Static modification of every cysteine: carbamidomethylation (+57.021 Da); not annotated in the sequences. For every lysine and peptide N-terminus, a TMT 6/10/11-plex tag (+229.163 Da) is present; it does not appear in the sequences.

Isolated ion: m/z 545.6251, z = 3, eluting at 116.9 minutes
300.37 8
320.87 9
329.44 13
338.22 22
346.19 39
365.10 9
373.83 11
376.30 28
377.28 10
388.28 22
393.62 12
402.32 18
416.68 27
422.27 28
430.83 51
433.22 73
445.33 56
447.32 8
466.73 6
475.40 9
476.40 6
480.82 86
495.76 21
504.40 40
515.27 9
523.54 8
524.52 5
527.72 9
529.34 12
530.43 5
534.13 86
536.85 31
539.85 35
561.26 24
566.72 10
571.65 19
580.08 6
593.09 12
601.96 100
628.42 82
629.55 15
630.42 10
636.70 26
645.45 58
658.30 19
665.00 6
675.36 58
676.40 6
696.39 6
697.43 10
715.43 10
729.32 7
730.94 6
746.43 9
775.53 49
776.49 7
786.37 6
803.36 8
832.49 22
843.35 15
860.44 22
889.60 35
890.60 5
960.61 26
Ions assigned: 346.19 [y3 +GNR]; 433.22 [y4 +S]; 561.26 [y5 +Q]; 675.36 [y6 +N]; 338.22 [y6²⁺]; 746.43 [y7 +A]; 373.83 [y7²⁺]; 803.36 [y8 +G]; 402.32 [y8²⁺]; 860.44 [y9 +G]; 430.83 [y9²⁺]; 504.40 [y10²⁺ +F]; 529.34 [b2 +IW]; 628.42 [b3 +V]; 775.53 [b4 +F]; 832.49 [b5 +G]; 889.60 [b6 +G]; 445.33 [b6²⁺]; 960.61 [b7 +A]; 480.82 [b7²⁺]; 601.96 [b9²⁺ +NQ]; 645.45 [b10²⁺ +S]; 730.94 [b12²⁺ +GN]; 658.30 [y6-NH3]; 729.32 [y7-NH3]; 786.37 [y8-NH3]; 593.09 [b9-H2O²⁺]; 665.00 [b11-H2O²⁺]; 539.85 [p-H2O³⁺]; 530.43 [b2 isotope]; 629.55 [b3 isotope]; 676.40 [y6 isotope]; 776.49 [b4 isotope]; 890.60 [b6 isotope]
Sequence: IWVFGGANQSGNR
Certainty: 0.99
PTMs: only the fixed ones
Calculated monoisotopic mass: 1633.8528 Da
Precursor mass error: +0.4 ppm
Backbone bonds with an ion: 10 of 12
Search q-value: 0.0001
Species: Homo sapiens
Order taken from the database: I1-W2, G11-N12

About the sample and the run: Organism(s): Homo sapiens. Experimental condition: run type: fraction series; strain: Jurkat; material: cells; health: T-cell acute lymphoblastic leukemia cell line; time: 4 hours; tmt channels: vehicle (DMSO) x3, ALV1 1 µM, ALV2 1 µM; fraction: 8. The digest was prepared with trypsin. Spectra were acquired by CID fragmentation; the instrument was Orbitrap Fusion Lumos. Expect fragment mass errors of up to 0.5 m/z.